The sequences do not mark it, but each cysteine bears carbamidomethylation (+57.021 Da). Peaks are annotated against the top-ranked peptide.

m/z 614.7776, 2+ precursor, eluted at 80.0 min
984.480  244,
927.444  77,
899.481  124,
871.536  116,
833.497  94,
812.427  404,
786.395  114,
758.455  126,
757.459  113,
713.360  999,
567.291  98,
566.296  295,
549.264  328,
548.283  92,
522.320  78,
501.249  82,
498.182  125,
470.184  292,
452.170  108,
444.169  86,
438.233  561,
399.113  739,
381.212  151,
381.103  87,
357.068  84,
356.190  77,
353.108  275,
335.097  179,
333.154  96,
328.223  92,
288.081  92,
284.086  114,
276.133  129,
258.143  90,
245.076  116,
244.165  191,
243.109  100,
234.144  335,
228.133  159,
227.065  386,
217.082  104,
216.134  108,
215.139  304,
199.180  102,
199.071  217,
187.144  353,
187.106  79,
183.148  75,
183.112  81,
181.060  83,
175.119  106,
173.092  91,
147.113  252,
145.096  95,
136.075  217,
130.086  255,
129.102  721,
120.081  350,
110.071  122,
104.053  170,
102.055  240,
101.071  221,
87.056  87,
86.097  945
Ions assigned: y1 147.113, y2 234.144, y3 381.212, y4 438.233, y5 566.296, y6 713.360, y7 812.427, y9 984.480, b2 245.076, y1-H2O 129.102, y1-NH3 130.086, y2-H2O 216.134, y5-H2O 548.283, y5-NH3 549.264, b2-H2O 227.065, b3-H2O 284.086, b4-H2O 399.113, b5-H2O 498.182, a1 102.055, a2 217.082, internal-FQ 276.133, internal-DGD 288.081, internal-FQG 333.154, immonium Q 101.071, immonium F 120.081
Rank 1: EDGDVFQGFSK (99%)
Mods: none
Chemical formula: C54H77N13O20
Theoretical neutral mass: 1227.5408 Da
Backbone bonds with an ion: 8 of 10
From protein: Processing protease (BATR1942_06235, A0ABM5LWW2)
Location: 78-88
Taxon: Bacillus atrophaeus
Measured neutral mass: 1227.541 Da

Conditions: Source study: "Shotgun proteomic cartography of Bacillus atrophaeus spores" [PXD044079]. The sample under study is from Bacillus atrophaeus ATCC 9372. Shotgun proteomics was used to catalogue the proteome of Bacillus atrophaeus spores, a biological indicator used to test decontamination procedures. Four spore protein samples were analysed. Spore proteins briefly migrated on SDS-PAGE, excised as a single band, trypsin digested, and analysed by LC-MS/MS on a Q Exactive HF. Recorded for this sample: strain: ATCC 9372; material: spores; extract: SDS-PAGE single band, trypsin digest. Cleaved with trypsin. The instrument used was Q Exactive HF.